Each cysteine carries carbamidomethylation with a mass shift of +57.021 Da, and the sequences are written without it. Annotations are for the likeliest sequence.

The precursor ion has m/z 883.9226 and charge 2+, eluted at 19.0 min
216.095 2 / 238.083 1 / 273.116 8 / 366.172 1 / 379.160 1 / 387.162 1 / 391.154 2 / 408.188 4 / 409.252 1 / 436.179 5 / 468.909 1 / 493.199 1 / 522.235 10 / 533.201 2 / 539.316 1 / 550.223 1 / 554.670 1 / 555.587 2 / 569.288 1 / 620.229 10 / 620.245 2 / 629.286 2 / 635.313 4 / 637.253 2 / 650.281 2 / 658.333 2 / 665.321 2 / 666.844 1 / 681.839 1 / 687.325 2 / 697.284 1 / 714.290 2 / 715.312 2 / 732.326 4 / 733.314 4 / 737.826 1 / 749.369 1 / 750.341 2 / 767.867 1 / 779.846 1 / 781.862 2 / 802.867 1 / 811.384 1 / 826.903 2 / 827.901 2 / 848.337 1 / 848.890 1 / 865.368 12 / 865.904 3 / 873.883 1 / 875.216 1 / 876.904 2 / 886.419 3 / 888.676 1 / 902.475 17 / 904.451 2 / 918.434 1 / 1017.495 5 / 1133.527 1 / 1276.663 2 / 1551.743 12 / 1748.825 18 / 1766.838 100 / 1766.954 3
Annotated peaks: 1766.838 [precursor], 902.475 [y8], 865.368 [b9], 1551.743 [y15], 522.235 [y4], 620.229 [b7-NH3], 273.116 [b3], 436.179 [b4], 1017.495 [y9], 733.314 [b8-NH3], 408.188 [a4], 635.313 [y5], 732.326 [b8-H2O], 750.341 [b8], 216.095 [b2], 533.201 [b6-NH3], 826.903 [y16^2+], 637.253 [b7], 848.337 [b9-NH3], 550.223 [b6], 379.160 [internal TGYG], 767.867 [y15-NH3^2+], 493.199 [b5]
Top candidate: NTGYGGSLDPGLLSMER 99%
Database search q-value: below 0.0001
Protein match: Restriction of telomere capping protein 5 (RTC5, Q12108)
Position in protein: 477-493
Organism: Saccharomyces cerevisiae
Observed mass: 1765.831 Da

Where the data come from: The sample analysed here came from Saccharomyces cerevisiae. Sample details: strain: BY4741; material: isolated vacuoles; genotype: wild type; time: stationary phase. The peptides come from proteins digested with trypsin. Instrument of acquisition: timsTOF Pro.